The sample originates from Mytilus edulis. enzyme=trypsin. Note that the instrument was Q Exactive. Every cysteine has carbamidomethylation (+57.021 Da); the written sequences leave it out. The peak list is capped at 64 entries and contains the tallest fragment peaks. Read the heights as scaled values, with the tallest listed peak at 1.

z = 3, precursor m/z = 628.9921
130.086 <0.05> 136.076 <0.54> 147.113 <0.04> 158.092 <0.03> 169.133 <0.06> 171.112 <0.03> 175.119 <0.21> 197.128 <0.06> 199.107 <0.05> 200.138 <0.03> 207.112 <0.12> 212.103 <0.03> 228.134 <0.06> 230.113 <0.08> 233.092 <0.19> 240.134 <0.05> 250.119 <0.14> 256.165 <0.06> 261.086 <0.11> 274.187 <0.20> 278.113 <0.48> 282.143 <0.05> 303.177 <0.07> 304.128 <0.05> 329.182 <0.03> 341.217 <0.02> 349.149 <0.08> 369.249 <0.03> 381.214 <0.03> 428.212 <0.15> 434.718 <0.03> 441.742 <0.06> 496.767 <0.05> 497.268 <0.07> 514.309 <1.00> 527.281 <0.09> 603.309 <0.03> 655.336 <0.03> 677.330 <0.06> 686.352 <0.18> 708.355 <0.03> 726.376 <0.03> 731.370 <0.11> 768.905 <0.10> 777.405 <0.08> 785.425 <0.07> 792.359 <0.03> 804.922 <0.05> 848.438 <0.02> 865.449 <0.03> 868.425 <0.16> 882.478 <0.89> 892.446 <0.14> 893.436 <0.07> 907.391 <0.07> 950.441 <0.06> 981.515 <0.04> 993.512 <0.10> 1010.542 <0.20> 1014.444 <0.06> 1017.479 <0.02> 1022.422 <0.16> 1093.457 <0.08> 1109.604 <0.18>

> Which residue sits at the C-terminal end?
R, arginine.

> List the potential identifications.
YNAPTTQVQPVGDPNKR [confident, 99%]

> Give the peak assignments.
514.309 y4, 882.478 y8, 136.076 imm. Y, 278.113 b2, 175.119 y1, 1010.542 y9, 1109.604 y10, 686.352 y6, 428.212 internal-PTTQ, 250.119 a2, 261.086 b2-17, 993.512 y9-17, 768.905 y14(2+), 527.281 internal-PTTQV, 230.113 internal-TQ, 349.149 b3, 785.425 y7, 228.134 internal-QV, 441.742 y8(2+), 169.133 internal-PV-28, 197.128 internal-PV, 199.107 internal-PT, 496.767 y9-18(2+), 158.092 y1-17, 655.336 internal-PTTQVQ, 200.138 internal-QV-28, 865.449 y8-17, 212.103 internal-PN, 329.182 internal-TQV, 171.112 internal-PT-28

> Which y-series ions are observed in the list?
y1, y4, y6, y7, y8, y9, y10 and y14.

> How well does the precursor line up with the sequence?
That is an error of +2.9 ppm, since the calculated m/z is 628.9903.

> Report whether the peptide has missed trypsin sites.
missed=1; after K16.